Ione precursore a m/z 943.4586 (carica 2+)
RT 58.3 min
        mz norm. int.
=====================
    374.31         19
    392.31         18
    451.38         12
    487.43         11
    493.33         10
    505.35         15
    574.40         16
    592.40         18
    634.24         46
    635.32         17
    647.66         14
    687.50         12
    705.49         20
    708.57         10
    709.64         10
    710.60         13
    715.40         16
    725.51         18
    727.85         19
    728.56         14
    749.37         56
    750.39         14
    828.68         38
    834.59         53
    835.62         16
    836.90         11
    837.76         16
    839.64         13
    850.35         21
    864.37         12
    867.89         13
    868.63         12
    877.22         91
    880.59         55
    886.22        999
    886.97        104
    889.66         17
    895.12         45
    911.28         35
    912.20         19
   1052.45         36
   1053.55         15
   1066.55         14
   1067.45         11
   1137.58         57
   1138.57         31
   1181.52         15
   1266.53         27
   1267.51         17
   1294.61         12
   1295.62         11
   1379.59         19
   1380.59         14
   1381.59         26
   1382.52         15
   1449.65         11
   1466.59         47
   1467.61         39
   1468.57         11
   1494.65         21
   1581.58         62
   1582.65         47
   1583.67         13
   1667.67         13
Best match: [+304.2054]-SLSLESTDRGSW[+31.9898]DP (confidence 80%); else none of these (confidence 20%)
Precursor neutral mass: 1884.903 Da
Marked peaks:
749.37: y6+
1052.45: y9+
1381.59: y12+
1494.65: y13+
834.59: b5+
1137.58: b8+
828.68: b12++
886.22: b13++
877.22: b13-H2O++
750.39: y6+ iso1
835.62: b5+ iso1
1053.55: y9+ iso1
1138.57: b8+ iso1
1382.52: y12+ iso1

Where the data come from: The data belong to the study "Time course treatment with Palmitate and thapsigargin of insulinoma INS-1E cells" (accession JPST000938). This sample is of Rattus rattus origin. Sample conditions: material: INS-1E insulinoma cells; strain: INS-1E. Protease: trypsin. Instrument: LTQ Orbitrap Velos; fragmentation: CID. The fragment scans are low resolution (about ±0.5 m/z).